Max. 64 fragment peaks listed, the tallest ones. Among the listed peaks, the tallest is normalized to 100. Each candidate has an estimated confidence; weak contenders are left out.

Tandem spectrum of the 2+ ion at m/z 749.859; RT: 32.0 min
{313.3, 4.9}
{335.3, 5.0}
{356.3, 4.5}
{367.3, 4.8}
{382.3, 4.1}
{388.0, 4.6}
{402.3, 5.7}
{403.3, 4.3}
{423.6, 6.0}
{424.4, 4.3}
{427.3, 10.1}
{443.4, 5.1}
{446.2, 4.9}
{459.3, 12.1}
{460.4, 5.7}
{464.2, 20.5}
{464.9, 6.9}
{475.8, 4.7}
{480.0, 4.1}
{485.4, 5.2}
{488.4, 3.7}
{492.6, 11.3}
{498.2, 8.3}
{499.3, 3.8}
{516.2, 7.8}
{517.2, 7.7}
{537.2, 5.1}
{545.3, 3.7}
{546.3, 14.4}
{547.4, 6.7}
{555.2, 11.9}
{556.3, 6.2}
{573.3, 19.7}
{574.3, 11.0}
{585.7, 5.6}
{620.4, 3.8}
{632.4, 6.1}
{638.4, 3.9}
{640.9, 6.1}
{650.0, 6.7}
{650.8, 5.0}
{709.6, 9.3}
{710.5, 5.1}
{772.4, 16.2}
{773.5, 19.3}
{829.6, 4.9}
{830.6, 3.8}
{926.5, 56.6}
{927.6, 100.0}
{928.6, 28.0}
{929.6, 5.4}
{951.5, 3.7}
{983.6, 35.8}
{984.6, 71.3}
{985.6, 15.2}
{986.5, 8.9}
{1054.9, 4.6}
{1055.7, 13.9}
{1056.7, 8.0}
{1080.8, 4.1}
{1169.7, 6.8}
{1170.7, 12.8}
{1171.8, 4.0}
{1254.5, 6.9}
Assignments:
y4: 402.3
y5: 459.3
y6: 546.3
y8: 772.4
y9: 829.6
y10: 926.5
y10++: 464.2
y11: 983.6
y11++: 492.6
y13: 1169.7
y14++: 650.0
b5: 516.2
b6: 573.3
b4-H2O: 427.3
b5-H2O: 498.2
b6-H2O: 555.2
a6: 545.3
y6 isotope: 547.4
Candidate peptides:
- SLEDAGPGPESGGVAR (confidence 99%)
Mods: none; Matched intensity: 35%; Cleavage: one end was not made by the enzyme; Residues the ladder does not order: S1-L2, D4-A5, P9-E10, G13-R16

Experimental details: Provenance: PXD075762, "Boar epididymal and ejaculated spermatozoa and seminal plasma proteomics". Origin (species): Sus scrofa domesticus. Conditions of this sample: strain: Pietrain; material: epididymal spermatozoa; health: mature fertile; fraction: gel band 15; extract: SDS extraction, SDS-PAGE in-gel tryptic digest. Protease for the digest: trypsin. The instrument was LTQ Orbitrap Velos, and the fragmentation method was CID. Fragment masses are of low resolution, good to about 0.5 m/z.